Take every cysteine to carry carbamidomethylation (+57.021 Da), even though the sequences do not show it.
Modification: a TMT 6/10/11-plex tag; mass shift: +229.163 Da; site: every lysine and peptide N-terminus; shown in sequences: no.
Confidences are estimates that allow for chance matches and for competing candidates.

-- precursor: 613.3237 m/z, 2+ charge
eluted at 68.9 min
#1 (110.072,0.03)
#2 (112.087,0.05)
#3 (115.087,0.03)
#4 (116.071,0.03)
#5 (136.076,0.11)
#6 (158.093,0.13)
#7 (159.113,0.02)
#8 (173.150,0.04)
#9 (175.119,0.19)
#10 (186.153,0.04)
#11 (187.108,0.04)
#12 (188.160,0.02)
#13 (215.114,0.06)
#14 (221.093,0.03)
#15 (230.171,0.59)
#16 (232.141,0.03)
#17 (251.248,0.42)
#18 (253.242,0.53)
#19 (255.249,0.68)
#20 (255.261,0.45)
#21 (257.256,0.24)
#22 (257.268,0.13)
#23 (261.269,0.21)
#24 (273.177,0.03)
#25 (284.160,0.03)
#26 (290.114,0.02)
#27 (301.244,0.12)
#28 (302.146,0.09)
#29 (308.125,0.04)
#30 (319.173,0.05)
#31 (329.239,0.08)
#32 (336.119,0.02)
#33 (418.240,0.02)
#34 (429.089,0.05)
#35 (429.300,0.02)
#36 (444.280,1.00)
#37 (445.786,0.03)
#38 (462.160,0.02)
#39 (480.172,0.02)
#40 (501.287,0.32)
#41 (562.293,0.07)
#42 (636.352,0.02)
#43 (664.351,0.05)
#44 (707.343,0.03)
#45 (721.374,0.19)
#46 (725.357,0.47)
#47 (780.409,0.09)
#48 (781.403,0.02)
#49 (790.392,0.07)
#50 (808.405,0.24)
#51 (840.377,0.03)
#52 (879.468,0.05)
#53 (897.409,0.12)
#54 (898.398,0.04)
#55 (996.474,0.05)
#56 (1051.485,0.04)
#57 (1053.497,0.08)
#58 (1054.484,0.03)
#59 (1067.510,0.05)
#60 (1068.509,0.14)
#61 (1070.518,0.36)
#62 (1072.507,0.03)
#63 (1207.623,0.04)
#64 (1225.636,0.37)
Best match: VGDYGSVSGR, probability 99%
Modified residues: only the fixed ones; Calculated mass: 1224.6302 Da; Explained intensity: 42%; Cleavages seen: 8 of 9; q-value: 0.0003; From protein: Cathepsin Z (A0A3Q2CNV9); Protein positions: 179-188; Stretches of unproven order: G2-D3
Annotation:
- imm(R-NH3), 112.087
- imm(Y), 136.076
- y1-NH3, 158.093
- y1, 175.119
- y2-NH3, 215.114
- whole tag, 230.171
- y2, 232.141
- internal-YGS-H2O, 290.114
- a1, 301.244
- y3-NH3, 302.146
- internal-YGS, 308.125
- y3, 319.173
- b1, 329.239
- internal-GDY, 336.119
- y4, 418.240
- b3, 501.287
- y6, 562.293
- a4, 636.352
- b4, 664.351
- y7-H2O, 707.343
- b5, 721.374
- y7, 725.357
- a6, 780.409
- b6-H2O, 790.392
- b6, 808.405
- y9, 897.409
- p, 1225.636

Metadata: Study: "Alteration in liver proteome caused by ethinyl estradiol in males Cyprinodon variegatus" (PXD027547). This sample is of Cyprinodon variegatus origin. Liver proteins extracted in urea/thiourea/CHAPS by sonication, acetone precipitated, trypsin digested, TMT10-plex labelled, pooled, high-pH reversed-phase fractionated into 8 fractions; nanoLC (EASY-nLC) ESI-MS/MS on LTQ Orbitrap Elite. Digestion: trypsin. For these measurements the instrument was LTQ Orbitrap Elite.